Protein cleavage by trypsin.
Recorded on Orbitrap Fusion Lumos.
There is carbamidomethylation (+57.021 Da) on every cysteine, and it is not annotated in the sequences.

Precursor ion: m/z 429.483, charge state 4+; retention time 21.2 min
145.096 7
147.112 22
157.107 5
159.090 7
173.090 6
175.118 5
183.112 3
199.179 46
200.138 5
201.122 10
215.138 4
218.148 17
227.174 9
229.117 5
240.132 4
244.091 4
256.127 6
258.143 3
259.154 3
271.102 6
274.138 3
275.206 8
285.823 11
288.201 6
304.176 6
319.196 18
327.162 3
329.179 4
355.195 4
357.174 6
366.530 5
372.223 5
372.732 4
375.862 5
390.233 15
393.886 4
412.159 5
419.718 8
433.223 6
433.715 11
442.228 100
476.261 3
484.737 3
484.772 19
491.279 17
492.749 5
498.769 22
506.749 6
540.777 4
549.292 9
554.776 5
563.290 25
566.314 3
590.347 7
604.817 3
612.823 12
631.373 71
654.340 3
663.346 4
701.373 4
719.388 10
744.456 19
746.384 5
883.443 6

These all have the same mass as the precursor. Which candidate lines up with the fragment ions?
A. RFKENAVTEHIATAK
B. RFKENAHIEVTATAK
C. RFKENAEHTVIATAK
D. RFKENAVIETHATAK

The answer is B. Tally of matched b and y ions: 7 for A, 16 for B, 8 for C and 7 for D.

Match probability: 0.99
Peak assignments: 442.23 is b7++, 563.29 is b9++, 147.11 is y1+, 498.77 is b8++, 319.20 is y3+, 491.28 is y5+, 218.15 is y2+, 390.23 is y4+, 612.82 is b10++, 433.72 is b7-NH3++, 201.12 is y2-NH3+, 719.39 is y7+, 145.10 is int TA-CO, 590.35 is y6+, 883.44 is b7+, 173.09 is int TA, 256.13 is int TAT-H2O, 433.22 is b7-H2O++, 304.18 is b2+, 554.78 is b9-NH3++, 746.38 is b6+, 375.86 is b9+++, 200.14 is y2-H2O+, 372.22 is y4-H2O+, 229.12 is int EV, 663.35 is b11++, 701.37 is y7-H2O+, 240.13 is int KE-H2O, 244.09 is int EN, 654.34 is b11-H2O++, 258.14 is int KE, 274.14 is int TAT, 476.26 is y9-H2O++